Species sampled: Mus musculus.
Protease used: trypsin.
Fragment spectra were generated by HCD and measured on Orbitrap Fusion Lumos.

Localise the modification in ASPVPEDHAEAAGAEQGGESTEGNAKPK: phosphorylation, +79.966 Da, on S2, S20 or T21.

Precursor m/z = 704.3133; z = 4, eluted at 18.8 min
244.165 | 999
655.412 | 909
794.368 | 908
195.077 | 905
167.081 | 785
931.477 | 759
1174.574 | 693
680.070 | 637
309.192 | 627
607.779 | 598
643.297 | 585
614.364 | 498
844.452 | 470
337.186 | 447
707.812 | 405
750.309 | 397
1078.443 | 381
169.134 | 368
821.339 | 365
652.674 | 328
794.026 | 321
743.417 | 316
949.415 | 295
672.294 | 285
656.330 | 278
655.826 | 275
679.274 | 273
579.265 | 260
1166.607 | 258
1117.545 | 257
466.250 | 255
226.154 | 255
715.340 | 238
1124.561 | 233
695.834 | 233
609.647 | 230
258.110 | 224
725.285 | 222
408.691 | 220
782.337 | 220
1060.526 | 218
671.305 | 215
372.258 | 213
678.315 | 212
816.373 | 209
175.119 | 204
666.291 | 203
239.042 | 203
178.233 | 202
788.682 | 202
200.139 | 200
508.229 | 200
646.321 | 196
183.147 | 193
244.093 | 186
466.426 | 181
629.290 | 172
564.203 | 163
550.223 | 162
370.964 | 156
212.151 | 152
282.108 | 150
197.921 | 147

It is S2, and not S20, that fits y24+++ at 794.026, y9 at 931.477 and y12 at 1174.574. The ion evidence from y8 at 844.452, y9 at 931.477 and y12 at 1174.574 matches a modified S2 and not a modification on T21. AS(+79.97)PVPEDHAEAAGAEQGGESTEGNAKPK, with S2 as the site.

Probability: 99%
Fragment matches: 244.165 y2 +PK, 372.258 y3 +K, 614.364 y6 +GNA, 743.417 y7 +E, 844.452 y8 +T, 931.477 y9 +S, 466.250 y9++, 1060.526 y10 +E, 1117.545 y11 +G, 1174.574 y12 +G, 794.026 y24+++, 239.042 b2 +AS(+79.97), 226.154 y2-H2O, 337.186 b4-H3PO4, 678.315 b7-H3PO4, 508.229 b10-H3PO4++, 579.265 b12-H3PO4++, 607.779 b13-H3PO4++, 643.297 b14-H3PO4++, 707.812 b15-H3PO4++, 244.093 int GGE, 258.110 int GAE, 550.223 int PEDHA